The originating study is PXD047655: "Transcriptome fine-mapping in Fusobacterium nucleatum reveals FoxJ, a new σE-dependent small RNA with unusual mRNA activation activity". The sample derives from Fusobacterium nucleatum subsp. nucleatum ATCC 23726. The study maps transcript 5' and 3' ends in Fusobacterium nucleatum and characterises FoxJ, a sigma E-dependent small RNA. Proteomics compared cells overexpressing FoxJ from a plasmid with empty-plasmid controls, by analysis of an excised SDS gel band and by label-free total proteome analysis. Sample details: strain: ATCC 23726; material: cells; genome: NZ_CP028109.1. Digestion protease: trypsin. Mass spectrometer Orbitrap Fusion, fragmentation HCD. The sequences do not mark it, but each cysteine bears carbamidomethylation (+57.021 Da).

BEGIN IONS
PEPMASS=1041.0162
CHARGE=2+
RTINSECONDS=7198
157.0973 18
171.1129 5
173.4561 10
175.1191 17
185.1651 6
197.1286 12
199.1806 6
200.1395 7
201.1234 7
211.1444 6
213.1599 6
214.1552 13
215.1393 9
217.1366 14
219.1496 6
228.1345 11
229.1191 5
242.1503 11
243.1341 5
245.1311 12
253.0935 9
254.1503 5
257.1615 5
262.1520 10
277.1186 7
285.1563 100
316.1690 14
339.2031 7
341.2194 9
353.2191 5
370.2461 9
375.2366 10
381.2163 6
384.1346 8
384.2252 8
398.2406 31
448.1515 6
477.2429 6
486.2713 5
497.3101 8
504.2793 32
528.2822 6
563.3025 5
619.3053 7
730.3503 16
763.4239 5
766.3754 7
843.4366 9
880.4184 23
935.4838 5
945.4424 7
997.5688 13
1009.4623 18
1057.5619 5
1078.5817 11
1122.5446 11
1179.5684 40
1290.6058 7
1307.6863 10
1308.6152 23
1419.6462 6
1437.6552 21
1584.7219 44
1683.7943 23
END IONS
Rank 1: GVQIVFEEGLENFDEISR
How sure: secure, 99%
Elemental formula: C92H141N23O32 | Calculated mass: 2080.0113 Da | Share of listed intensity explained: 72% | Protein match: Asparagine--tRNA ligase (asnS, D5RE37) | Position in protein: 47-64 | Observed mass: 2080.018 Da | Order not shown by the fragments: G1-V2
Peak assignments:
mz,ion
175.1191,y1
262.1520,y2
375.2366,y3
504.2793,y4
619.3053,y5
766.3754,y6
880.4184,y7
1009.4623,y8
1122.5446,y9
1179.5684,y10
1308.6152,y11
1437.6552,y12
1584.7219,y13
1683.7943,y14
157.0973,b2
285.1563,b3
398.2406,b4
497.3101,b5
486.2713,y4-H2O
1290.6058,y11-H2O
1419.6462,y12-H2O
381.2163,b4-NH3
257.1615,a3
370.2461,a4
171.1129,internal-GL
185.1651,internal-IV-CO
200.1395,internal-VQ-CO
201.1234,internal-IS
213.1599,internal-IV
214.1552,internal-QI-CO
215.1393,internal-LE-CO
228.1345,internal-VQ
242.1503,internal-QI
243.1341,internal-LE
277.1186,internal-FE
341.2194,internal-VQI